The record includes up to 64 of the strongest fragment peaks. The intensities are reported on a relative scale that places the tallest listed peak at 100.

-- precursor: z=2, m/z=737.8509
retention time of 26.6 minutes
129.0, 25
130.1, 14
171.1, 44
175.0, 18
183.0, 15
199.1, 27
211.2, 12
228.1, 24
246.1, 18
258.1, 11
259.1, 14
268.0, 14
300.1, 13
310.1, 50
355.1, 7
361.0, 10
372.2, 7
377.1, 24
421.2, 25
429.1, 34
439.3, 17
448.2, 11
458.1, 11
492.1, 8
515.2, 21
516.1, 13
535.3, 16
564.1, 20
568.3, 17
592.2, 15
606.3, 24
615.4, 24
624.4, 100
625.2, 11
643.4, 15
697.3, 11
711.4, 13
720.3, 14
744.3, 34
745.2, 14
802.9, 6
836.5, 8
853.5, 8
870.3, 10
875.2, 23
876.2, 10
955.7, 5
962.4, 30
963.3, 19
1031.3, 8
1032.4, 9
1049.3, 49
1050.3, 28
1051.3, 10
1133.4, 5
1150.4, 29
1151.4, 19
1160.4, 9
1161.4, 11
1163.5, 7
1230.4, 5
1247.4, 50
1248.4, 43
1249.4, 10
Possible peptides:
#1 LNPTSSMTQGPGER	99%
Precursor mass error: -0.6 ppm | Explained intensity: 50% | Measured neutral mass: 1473.687 Da | Residues whose order the peaks leave open: L1-N2, G12-E13
Interpreted peaks: 624.4 [y(12)++]; 1247.4 [y(12)]; 1049.3 [y(10)]; 1248.4 [y(12) 13C]; 744.3 [y(7)]; 429.1 [y(8)-H2O++]; 962.4 [y(9)]; 1150.4 [y(11)]; 1050.3 [y(10) 13C]; 228.1 [b(2)]; 875.2 [y(8)]; 515.2 [y(5)]; 1151.4 [y(11) 13C]; 963.3 [y(9) 13C]; 175.0 [y(1)]; 643.4 [y(6)]; 745.2 [y(7) 13C]; 211.2 [b(2)-NH3]; 458.1 [y(4)]; 876.2 [y(8) 13C]; 361.0 [y(3)]; 1031.3 [y(10)-H2O]; 1133.4 [y(11)-NH3]; 1230.4 [y(12)-NH3]

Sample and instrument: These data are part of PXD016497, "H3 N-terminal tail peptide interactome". Source species: Xenopus laevis. Conditions of this sample: material: egg extract; extract: biotinylated H3.3 N-terminal tail peptide pull-down, streptavidin beads. The protease here was trypsin. Instrument: Orbitrap Fusion, HCD. Low-resolution MS/MS; allow 0.5 m/z on fragment masses.